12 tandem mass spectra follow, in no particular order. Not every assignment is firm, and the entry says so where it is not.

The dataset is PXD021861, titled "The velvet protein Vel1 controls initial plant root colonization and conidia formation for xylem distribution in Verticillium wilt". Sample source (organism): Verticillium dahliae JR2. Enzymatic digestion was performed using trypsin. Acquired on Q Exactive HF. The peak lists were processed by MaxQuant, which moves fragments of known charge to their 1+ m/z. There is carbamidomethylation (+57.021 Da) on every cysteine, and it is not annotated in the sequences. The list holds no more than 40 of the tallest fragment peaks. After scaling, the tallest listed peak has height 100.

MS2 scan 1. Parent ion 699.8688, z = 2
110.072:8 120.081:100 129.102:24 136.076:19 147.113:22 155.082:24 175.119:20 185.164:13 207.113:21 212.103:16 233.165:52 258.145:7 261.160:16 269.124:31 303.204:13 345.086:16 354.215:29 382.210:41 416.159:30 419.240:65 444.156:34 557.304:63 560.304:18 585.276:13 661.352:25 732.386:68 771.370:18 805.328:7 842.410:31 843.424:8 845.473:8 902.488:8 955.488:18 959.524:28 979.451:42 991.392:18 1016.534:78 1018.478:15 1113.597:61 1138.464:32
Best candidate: N(+0.98)GIPGGGIATGAEGVK
Chance of being right: 0.75
Alternative assignments: NGIPGGGIATGAEGVK picked at isotope +1 [0.10]
Deamidation and a 13C precursor both add about 1 Da.
Protein's organism: Verticillium dahliae
Measured neutral mass: 1397.723 Da
What each peak is (best match):
- y1 +K, 147.113
- y3 +GV, 303.204
- y6 +GAE, 560.304
- y7 +T, 661.352
- y8 +A, 732.386
- y9 +I, 845.473
- y10 +G, 902.488
- y11 +G, 959.524
- y12 +G, 1016.534
- y13 +P, 1113.597
- y13^2, 557.304
- y1-18, 129.102
- a3, 258.145
- int. PGG, 212.103
- int. PGGG, 269.124
- int. PGGGI, 382.210

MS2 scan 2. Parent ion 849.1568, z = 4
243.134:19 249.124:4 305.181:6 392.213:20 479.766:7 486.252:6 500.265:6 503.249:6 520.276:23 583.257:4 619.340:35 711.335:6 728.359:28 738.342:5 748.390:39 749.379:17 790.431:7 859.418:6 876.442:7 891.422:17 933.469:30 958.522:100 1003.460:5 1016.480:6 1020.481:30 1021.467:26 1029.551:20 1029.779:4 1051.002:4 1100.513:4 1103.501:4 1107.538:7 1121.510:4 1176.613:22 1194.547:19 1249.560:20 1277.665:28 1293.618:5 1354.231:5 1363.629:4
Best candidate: KDIENQYETQITQ(+0.98)IEHEVSSSGQEVQSSAK
Chance of being right: 0.55
Alternative assignments: KDIENQYETQITQIEHEVSSSGQEVQSSAK picked at isotope +1 [0.35]
Deamidation and a 13C precursor both add about 1 Da.
Protein's organism: Homo sapiens
Measured neutral mass: 3392.598 Da
What each peak is (best match):
- y3 +SAK, 305.181
- y4 +S, 392.213
- y5 +Q, 520.276
- y6 +V, 619.340
- y7 +E, 748.390
- y8 +Q, 876.442
- y9 +G, 933.469
- y11 +SS, 1107.538
- y12 +S, 1194.547
- y13 +V, 1293.618
- y19^2, 1016.480
- b4, 486.252
- b6 +NQ, 728.359
- b7 +Y, 891.422
- b8 +E, 1020.481
- b9 +T, 1121.510
- b10 +Q, 1249.560
- b17^2, 1051.002
- b18^2 +V, 1100.513
- y5-17, 503.249
- y8-17, 859.418
- y10-17, 1003.460
- b6-17, 711.335
- b9-18, 1103.501
- int. IE, 243.134

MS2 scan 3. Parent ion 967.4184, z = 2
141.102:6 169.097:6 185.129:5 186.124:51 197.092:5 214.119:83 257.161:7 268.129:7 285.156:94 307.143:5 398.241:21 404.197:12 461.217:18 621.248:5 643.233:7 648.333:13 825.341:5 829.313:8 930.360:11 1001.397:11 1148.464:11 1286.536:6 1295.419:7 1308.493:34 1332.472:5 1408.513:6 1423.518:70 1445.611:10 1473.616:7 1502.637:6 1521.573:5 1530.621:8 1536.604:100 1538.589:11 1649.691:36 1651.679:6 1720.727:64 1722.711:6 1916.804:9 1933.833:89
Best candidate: no reliable match
Measured neutral mass: 1932.822 Da

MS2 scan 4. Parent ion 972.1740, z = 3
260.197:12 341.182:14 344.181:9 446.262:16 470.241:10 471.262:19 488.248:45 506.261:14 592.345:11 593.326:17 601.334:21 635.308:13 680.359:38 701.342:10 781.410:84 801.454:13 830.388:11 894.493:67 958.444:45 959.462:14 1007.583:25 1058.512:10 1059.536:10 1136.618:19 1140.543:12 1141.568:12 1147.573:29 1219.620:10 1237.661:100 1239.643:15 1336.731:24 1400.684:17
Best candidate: LSITGFPPYLTEEQVTELLTSFGELK picked at isotope +2
Chance of being right: 0.75
Alternative assignments: LSITGFPPYLTEEQ(+0.98)VTELLTSFGELK picked at isotope +1 [0.15]
Deamidation and a 13C precursor both add about 1 Da.
Measured neutral mass: 2913.500 Da (M+2 peak)
What each peak is (best match):
- y2 +LK, 260.197
- y4 +GE, 446.262
- y5 +F, 593.326
- y6 +S, 680.359
- y7 +T, 781.410
- y8 +L, 894.493
- y9 +L, 1007.583
- y10 +E, 1136.618
- y11 +T, 1237.661
- y12 +V, 1336.731
- y20^2, 1147.573
- b6-18, 601.334
- int. LTE, 344.181
- int. PPYL, 471.262

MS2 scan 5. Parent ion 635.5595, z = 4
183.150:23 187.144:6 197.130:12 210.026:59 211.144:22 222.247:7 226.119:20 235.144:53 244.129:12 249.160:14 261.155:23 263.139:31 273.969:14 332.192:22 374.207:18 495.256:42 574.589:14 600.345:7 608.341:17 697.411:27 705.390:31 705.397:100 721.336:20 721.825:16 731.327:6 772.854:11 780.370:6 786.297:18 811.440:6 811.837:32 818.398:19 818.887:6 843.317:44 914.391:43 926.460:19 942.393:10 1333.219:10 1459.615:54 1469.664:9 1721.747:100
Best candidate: VYIEQDGVPVSPFHDIPLYANK and a calcium ion in place of two protons (+37.947 Da), position not fixed by the fragments
Chance of being right: 0.90
Protein's organism: Verticillium dahliae
Measured neutral mass: 2538.209 Da
What each peak is:
- y2 +NK, 261.155
- y3 +A, 332.192
- y4 +Y, 495.256
- y5 +L, 608.341
- y6 +P, 705.390
- b2 +VY, 263.139
- b6, 786.297
- b7 +G, 843.317
- b8 +V, 942.393
- b13, 1469.664
- b15 +HD, 1721.747
- y2-17, 244.129
- y17-17^2, 926.460
- a2, 235.144
- a8, 914.391
- int. IP-28, 183.150
- int. VP, 197.130
- int. IP, 211.144
- int. PLY, 374.207

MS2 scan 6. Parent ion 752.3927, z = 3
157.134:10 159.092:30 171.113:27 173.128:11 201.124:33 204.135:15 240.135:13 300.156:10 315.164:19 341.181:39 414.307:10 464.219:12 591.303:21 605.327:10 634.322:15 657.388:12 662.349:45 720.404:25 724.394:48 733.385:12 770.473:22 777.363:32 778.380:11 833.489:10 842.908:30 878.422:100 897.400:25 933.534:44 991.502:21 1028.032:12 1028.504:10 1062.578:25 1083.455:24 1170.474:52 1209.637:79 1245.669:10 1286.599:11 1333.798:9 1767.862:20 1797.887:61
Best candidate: VTGTVIGIDLGTTNSAVAVMEGK + a sodium ion in place of a proton (+21.982 Da) (site open)
Chance of being right: 0.40
Measured neutral mass: 2254.156 Da
What each peak is:
- y2 +GK, 204.135
- y4 +ME, 464.219
- y6 +AV, 634.322
- y7 +V, 733.385
- y17^2, 842.908
- y18 +I, 1797.887
- y21^2 +GTV, 1028.032
- b2 +VT, 201.124
- y3-18, 315.164
- b3-18, 240.135
- b4-18, 341.181
- a2, 173.128

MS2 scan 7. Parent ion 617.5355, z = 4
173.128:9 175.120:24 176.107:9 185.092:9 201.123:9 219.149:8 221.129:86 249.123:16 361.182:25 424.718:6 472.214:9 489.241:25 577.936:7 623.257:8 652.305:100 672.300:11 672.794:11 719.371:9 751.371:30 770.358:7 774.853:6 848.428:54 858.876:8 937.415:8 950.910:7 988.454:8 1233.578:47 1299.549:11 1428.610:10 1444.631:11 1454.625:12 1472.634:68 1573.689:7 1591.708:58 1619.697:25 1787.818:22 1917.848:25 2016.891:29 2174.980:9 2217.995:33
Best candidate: TFTTVADNQQTVQFPVYQGER, carrying a calcium ion in place of two protons (+37.947 Da) at an undetermined site
Chance of being right: 0.90
Measured neutral mass: 2466.113 Da
What each peak is:
- y1 +R, 175.120
- y3 +GE, 361.182
- y4 +Q, 489.241
- y5 +Y, 652.305
- y6 +V, 751.371
- y7 +P, 848.428
- y7^2, 424.718
- y16, 1917.848
- y17 +V, 2016.891
- b2 +TF, 249.123
- b13, 1472.634
- b14 +F, 1619.697
- y4-17, 472.214
- y16-17^2, 950.910
- b13-18, 1454.625
- a2, 221.129
- a13, 1444.631
- a14, 1591.708
- int. TV-28, 173.128
- int. TV, 201.123

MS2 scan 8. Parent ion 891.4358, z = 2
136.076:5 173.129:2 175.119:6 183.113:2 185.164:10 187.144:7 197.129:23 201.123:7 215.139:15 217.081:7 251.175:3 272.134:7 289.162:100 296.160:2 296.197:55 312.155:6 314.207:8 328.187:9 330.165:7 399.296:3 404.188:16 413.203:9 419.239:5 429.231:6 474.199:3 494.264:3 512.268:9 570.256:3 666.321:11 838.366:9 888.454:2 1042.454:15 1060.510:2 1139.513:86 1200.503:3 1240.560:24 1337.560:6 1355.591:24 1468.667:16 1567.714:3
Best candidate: LTVIDTPGFGDYVN(+0.98)NR
Chance of being right: 0.99
Matched intensity: 90%
Cleavages seen: 11 of 15
Protein's organism: Verticillium dahliae
Measured neutral mass: 1780.857 Da
Order not shown by the fragments: L1-T2, G8-F9, G10-D11, Y12-V13
What each peak is:
- y1 +R, 175.119
- y2 +N, 289.162
- y3 +N(+0.98), 404.188
- y5 +YV, 666.321
- y7 +GD, 838.366
- y9 +GF, 1042.454
- y10 +P, 1139.513
- y10^2, 570.256
- y11 +T, 1240.560
- y12 +D, 1355.591
- y13 +I, 1468.667
- b2 +LT, 215.139
- b3 +V, 314.207
- y2-17, 272.134
- y12-18, 1337.560
- b2-18, 197.129
- b3-18, 296.197
- a2, 187.144
- int. TV-28, 173.129
- int. TV-18, 183.113
- int. TV, 201.123
- int. DT, 217.081
- int. IDT-18, 312.155
- int. VID, 328.187
- int. IDT, 330.165
- int. TVID, 429.231
- int. PGFGD, 474.199
- imm Y, 136.076

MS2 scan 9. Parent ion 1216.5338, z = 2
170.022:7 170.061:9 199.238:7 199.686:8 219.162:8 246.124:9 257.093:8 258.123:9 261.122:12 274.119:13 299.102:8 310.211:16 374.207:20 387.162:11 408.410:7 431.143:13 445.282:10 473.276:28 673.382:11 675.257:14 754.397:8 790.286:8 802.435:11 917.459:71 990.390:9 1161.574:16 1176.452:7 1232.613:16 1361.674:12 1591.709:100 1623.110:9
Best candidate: YPIVSIEDPFAEDDWEAWSY
Chance of being right: 0.98
Matched intensity: 77%
Cleavages seen: 10 of 19
Protein's organism: Verticillium dahliae
Measured neutral mass: 2431.053 Da
Order not shown by the fragments: Y1-P2, S5-I6, P9-F10, W15-Y20
What each peak is:
- b2 +YP, 261.122
- b3 +I, 374.207
- b4 +V, 473.276
- b6 +SI, 673.382
- b7 +E, 802.435
- b8 +D, 917.459
- b10 +PF, 1161.574
- b11 +A, 1232.613
- b12 +E, 1361.674
- b14 +DD, 1591.709
- a4, 445.282
- int. WS-28, 246.124
- int. AW, 258.123
- int. WS, 274.119
- int. PIV, 310.211
- int. WEA, 387.162
- int. PFAEDD, 675.257

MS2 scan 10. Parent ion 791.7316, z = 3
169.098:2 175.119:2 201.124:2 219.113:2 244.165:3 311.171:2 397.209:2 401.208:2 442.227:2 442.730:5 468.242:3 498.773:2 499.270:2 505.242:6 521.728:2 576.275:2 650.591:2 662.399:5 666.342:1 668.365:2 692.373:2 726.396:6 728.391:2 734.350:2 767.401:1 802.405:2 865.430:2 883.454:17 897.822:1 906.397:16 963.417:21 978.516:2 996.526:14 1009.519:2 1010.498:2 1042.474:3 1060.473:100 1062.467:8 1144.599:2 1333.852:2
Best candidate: LSQSPAVEAIFAVPGN(+0.98)GGTATCPK
Chance of being right: 0.85
Matched intensity: 79%
Cleavages seen: 10 of 23
Protein's organism: Verticillium dahliae
Measured neutral mass: 2372.173 Da
Order not shown by the fragments: L1-S2, Q3-A9, F11-V13, N16-G17, G18-T19, T21-C22, P23-K24
What each peak is:
- y2 +PK, 244.165
- y4 +TC, 505.242
- y5 +A, 576.275
- y7 +GT, 734.350
- y9 +N(+0.98)G, 906.397
- y10 +G, 963.417
- y11 +P, 1060.473
- b2 +LS, 201.124
- b9, 883.454
- b10 +I, 996.526
- y11-18, 1042.474
- y11-18^2, 521.728
- b3-18, 311.171
- b7-17, 666.342
- b9-18, 865.430
- b10-18, 978.516
- int. PA, 169.098
- int. FA, 219.113
- int. PAVE, 397.209
- int. PAVEA, 468.242

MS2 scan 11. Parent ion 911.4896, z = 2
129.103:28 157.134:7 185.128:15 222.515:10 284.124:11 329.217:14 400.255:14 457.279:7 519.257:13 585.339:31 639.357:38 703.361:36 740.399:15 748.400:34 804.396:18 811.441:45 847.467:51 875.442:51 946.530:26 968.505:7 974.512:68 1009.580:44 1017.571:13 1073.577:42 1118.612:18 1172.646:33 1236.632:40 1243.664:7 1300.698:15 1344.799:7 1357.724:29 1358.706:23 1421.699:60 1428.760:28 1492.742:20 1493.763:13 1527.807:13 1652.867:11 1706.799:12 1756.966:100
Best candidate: KTVAGGAYVVATPAAAAM(+15.99)R picked at isotope +1
Chance of being right: 0.99
Matched intensity: 74%
Cleavages seen: 11 of 18
Protein's organism: Verticillium dahliae
Measured neutral mass: 1820.965 Da (M+1 peak)
Order not shown by the fragments: K1-V3, G6-A7, P13-A15, A17-R19
What each peak is:
- y7, 703.361
- y8 +T, 804.396
- y9 +A, 875.442
- y10 +V, 974.512
- y11 +V, 1073.577
- y12 +Y, 1236.632
- y15 +GGA, 1421.699
- y16 +A, 1492.742
- b3 +KTV, 329.217
- b4 +A, 400.255
- b5 +G, 457.279
- b7 +GA, 585.339
- b8 +Y, 748.400
- b9 +V, 847.467
- b10 +V, 946.530
- b11 +A, 1017.571
- b12 +T, 1118.612
- b15 +PAA, 1357.724
- b16 +A, 1428.760
- y7-64, 639.357
- y8-64, 740.399
- y9-64, 811.441
- y11-64, 1009.580
- y12-64, 1172.646
- y14-64, 1300.698

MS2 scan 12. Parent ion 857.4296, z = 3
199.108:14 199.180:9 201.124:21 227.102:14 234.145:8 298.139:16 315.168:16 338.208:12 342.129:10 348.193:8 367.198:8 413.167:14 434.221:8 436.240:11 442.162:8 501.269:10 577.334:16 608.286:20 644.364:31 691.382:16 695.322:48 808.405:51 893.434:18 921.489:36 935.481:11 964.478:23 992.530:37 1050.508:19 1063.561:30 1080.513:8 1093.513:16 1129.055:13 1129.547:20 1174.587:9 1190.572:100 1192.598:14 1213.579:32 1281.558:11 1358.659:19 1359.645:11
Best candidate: ILSFLSYCGGLPAPEASDNPLGYK picked at isotope +1
Chance of being right: 0.90
Matched intensity: 32%
Cleavages seen: 8 of 23
Protein's organism: Verticillium dahliae
Measured neutral mass: 2569.267 Da (M+1 peak)
Order not shown by the fragments: I1-L11, P12-A13, S17-D18, P20-L21, G22-K24
What each peak is:
- y3 +GYK, 367.198
- y5 +PL, 577.334
- y6 +N, 691.382
- y8 +SD, 893.434
- y9 +A, 964.478
- y10 +E, 1093.513
- y11 +P, 1190.572
- y13 +PA, 1358.659
- b10-18, 1080.513
- a2, 199.180
- int. APE, 298.139
- int. LSF, 348.193